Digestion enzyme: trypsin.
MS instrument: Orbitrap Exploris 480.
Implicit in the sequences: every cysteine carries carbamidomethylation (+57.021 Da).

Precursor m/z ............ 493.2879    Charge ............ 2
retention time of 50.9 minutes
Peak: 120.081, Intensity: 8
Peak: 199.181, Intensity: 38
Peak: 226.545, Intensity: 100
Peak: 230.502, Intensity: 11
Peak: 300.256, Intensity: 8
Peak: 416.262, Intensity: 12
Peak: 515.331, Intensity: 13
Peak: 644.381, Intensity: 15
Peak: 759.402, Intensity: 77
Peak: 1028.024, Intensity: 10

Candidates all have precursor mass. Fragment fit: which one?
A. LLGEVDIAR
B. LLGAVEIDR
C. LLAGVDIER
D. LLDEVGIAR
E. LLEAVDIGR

D, LLDEVGIAR.

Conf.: 99%
Labelled peaks:
- 416.262: y(4)
- 515.331: y(5)
- 644.381: y(6)
- 759.402: y(7)
- 199.181: a(2)